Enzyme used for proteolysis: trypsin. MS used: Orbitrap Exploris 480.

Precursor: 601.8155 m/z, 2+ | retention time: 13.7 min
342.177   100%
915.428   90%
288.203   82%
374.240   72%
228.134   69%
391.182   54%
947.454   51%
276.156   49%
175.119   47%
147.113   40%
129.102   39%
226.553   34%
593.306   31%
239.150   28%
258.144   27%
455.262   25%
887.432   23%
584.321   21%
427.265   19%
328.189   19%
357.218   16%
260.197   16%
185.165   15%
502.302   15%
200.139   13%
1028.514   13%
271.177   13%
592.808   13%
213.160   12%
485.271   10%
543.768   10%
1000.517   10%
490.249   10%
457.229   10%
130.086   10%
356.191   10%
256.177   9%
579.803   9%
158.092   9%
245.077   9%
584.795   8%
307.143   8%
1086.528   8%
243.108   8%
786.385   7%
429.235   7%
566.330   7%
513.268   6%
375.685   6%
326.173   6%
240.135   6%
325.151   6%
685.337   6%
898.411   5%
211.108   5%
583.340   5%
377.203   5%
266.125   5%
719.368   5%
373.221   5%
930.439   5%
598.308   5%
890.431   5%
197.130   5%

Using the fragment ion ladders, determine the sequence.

From precursor m/z 601.8155 and charge 2+, the neutral mass comes to 1201.616 Da.

From the C-terminus, the y series, with water plus one proton (19.018) as its origin:
y1 175.119: +156.101 = R
y2 288.203: +113.084 = L/I
y? 719.368: +431.165 = an open gap
y? 890.431: +171.063 = possibly G + N
y? 947.454: +57.023 = G
Delta (MH+ - last y): 255.17 = possibly R + V

b series, read from the N-terminus, starting from a proton (1.007):
b2 256.177: +255.170 = possibly R + V
b? 598.308: +342.131 = an open gap
b? 685.337: +87.029 = S
b? 786.385: +101.048 = T
b? 915.428: +129.043 = E
b? 1028.514: +113.086 = L/I
From: last b ion; to: whole peptide (MH+ - H2O); difference: 156.10 = R

Across the two ladders, b 598.308 to the complement of y 719.368: 114.04 = N

Together the steps give <gap 255.170>G<gap 171.063>NSTELR, with each open stretch written as its mass. Read L as L or I.

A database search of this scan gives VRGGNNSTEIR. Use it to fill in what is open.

VR weighs 255.170, for the gap of 255.170.
GN weighs 171.064, for the gap of 171.063.
The whole peptide comes to 1201.616 Da, against 1201.616 measured.

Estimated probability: 0.99
Fragment assignments: [(158.09, "y1-17"), (175.12, "y1"), (239.15, "b2-17"), (256.18, "b2"), (271.18, "y2-17"), (288.20, "y2"), (543.77, "y10-17(2+)"), (592.81, "prec-18(2+)"), (593.31, "prec-17(2+)"), (598.31, "b6"), (685.34, "b7"), (719.37, "y6"), (786.39, "b8"), (887.43, "a9"), (890.43, "y8"), (915.43, "b9"), (947.45, "y9"), (1000.52, "a10"), (1028.51, "b10"), (1086.53, "y10-17")]